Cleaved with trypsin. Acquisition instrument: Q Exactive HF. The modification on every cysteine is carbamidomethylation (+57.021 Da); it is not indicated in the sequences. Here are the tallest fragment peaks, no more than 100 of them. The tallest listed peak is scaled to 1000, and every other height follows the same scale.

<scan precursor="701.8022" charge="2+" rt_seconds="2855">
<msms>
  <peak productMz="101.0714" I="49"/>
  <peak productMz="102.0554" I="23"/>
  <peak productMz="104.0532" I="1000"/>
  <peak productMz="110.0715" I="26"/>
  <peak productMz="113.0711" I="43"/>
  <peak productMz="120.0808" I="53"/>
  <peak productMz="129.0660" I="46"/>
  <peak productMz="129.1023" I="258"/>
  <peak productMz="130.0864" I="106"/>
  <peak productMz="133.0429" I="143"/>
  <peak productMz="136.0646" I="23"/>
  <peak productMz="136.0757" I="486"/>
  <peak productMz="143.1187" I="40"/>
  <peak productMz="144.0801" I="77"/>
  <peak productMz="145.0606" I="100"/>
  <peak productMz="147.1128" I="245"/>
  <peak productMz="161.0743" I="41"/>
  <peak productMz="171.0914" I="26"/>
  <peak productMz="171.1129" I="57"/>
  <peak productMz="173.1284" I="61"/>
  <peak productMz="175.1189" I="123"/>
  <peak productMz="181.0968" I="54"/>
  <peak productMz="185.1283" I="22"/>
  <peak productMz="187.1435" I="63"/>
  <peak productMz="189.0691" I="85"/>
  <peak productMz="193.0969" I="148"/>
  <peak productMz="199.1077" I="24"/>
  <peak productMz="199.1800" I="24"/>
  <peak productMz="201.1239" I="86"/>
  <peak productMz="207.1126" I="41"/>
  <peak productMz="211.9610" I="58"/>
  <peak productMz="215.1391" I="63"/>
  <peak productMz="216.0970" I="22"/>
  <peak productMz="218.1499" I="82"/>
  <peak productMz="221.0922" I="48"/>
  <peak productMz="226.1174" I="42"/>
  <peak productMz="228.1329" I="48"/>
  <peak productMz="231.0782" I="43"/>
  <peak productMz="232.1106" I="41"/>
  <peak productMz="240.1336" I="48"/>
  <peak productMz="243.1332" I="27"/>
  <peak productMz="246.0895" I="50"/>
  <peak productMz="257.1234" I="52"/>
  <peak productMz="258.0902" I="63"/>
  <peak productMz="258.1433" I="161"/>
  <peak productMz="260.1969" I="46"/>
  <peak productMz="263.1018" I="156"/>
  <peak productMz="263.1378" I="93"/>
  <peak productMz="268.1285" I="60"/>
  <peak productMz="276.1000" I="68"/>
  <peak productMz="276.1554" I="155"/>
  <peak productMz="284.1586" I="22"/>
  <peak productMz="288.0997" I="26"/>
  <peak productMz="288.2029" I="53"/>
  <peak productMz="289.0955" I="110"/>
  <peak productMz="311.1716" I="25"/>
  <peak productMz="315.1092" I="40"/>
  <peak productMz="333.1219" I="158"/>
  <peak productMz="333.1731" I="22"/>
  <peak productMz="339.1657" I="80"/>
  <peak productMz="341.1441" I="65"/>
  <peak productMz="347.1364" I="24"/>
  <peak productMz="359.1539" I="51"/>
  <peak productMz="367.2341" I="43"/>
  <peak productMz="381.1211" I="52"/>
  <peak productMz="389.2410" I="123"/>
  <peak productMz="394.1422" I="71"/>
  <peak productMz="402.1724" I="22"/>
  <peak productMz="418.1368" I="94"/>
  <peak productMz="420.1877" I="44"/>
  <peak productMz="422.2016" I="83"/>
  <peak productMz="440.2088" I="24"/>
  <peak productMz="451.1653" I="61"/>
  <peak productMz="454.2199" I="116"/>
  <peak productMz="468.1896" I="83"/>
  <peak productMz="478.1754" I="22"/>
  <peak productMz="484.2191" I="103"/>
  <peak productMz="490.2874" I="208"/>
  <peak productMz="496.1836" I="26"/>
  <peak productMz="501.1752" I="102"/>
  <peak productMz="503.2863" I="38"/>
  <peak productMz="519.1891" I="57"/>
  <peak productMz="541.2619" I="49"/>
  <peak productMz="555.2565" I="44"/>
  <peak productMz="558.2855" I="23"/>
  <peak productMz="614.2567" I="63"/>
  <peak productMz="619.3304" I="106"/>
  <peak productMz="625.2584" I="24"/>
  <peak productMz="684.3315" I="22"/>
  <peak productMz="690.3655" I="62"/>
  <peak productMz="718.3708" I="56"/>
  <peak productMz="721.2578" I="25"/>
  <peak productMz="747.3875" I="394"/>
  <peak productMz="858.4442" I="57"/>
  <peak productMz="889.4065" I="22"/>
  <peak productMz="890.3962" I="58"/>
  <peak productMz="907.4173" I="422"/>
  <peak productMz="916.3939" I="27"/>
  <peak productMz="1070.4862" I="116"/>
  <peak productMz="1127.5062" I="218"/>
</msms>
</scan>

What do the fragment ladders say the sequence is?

The precursor ion at m/z 701.8022 carries charge 2+, so its neutral mass is 1401.590 Da.

y series (read from the C-terminus; start 19.018, water plus a proton):
y1 147.1128: +128.0950 = K
y2 276.1554: +129.0426 = E
y3 389.2410: +113.0856 = L/I
y4 490.2874: +101.0464 = T
y5 619.3304: +129.0430 = E
y6 690.3655: +71.0351 = A
y7 747.3875: +57.0220 = G
y8 907.4173: +160.0298 = C(+57.02)
y9 1070.4862: +163.0689 = Y
y10 1127.5062: +57.0200 = G
From: last y ion; to: whole peptide (MH+); difference: 275.09 = tentatively M(+15.99) + Q, order unknown

b fragments, read from the N-terminus, starting with one proton (1.007):
b2 145.0606: +144.0533 = tentatively G + S, order unknown
b3 276.1000: +131.0394 = M
b4 333.1219: +57.0219 = G
b5 496.1836: +163.0617 = Y

So far the sequence reads [144.0533]MGYCGAETLEK, with masses in place of the unread parts. Mass does not tell L from I, so L stands for either.

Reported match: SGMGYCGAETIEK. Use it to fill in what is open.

144.0533 = SG (calculated 144.053)
Its calculated mass is 1401.590 Da, and the precursor gives 1401.590.

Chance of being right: 0.99
Explained peaks:
  101.0714 internal GA-CO
  102.0554 Imm-E
  104.0532 Imm-M
  129.0660 internal GA
  129.1023 y1-H2O+
  130.0864 y1-NH3+
  133.0429 Imm-C(cam)
  136.0757 Imm-Y
  145.0606 b2+
  147.1128 y1+
  161.0743 internal GM-CO
  187.1435 internal TI-CO
  189.0691 internal GM
  193.0969 internal GY-CO
  215.1391 internal TI
  221.0922 internal GY
  243.1332 internal IE
  246.0895 internal GMG
  258.0902 b3-H2O+
  258.1433 y2-H2O+
  276.1000 b3+
  276.1554 y2+
  289.0955 internal CGA
  315.1092 b4-H2O+
  333.1219 b4+
  359.1539 internal GAET
  381.1211 internal GYC
  389.2410 y3+
  418.1368 internal CGAE
  468.1896 a5+
  478.1754 b5-H2O+
  490.2874 y4+
  496.1836 b5+
  555.2565 y10-H2O++
  619.3304 y5+
  690.3655 y6+
  747.3875 y7+
  889.4065 y8-H2O+
  890.3962 y8-NH3+
  907.4173 y8+
  1070.4862 y9+
  1127.5062 y10+